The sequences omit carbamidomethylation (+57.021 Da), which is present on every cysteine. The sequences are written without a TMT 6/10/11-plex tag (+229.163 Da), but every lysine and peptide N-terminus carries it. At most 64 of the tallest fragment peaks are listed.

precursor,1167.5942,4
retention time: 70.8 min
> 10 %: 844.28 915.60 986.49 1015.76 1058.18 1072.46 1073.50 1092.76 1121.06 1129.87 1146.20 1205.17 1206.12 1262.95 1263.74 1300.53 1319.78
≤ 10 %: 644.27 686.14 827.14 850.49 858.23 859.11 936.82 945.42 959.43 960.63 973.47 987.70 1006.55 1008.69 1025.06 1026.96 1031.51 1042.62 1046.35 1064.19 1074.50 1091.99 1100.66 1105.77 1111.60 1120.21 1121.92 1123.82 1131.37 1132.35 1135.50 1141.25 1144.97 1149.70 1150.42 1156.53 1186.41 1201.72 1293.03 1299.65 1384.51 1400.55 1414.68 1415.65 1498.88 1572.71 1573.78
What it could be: {"QNEQEQAELDGTSGLAELDPEPTNPFQPIASVIIENEGK picked at isotope +1": "80%"}
Fragment ions: y20²⁺ 1205.17, b15²⁺ 915.60, y21²⁺ 1262.95, b19²⁺ 1129.87, b17²⁺ 1015.76, b6 986.49, b9 1299.65, b10 1414.68, b8 1186.41, b14²⁺ 859.11, y7 1031.51, b12 1572.71, y12 1498.88, b10+i 1415.65

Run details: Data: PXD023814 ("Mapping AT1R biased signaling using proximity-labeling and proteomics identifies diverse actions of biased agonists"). This sample is of Homo sapiens origin. Sample conditions: material: cells (streptavidin-enriched proximity-labeled proteins); genotype: doxycycline-inducible AT1R-APEX overexpression; extract: biotin-streptavidin enrichment; method: TMT multiplexed labeling, Orbitrap. Proteins were proteolysed with trypsin. The data were collected using CID fragmentation. Fragments were measured at unit resolution, so match them within 0.5 m/z.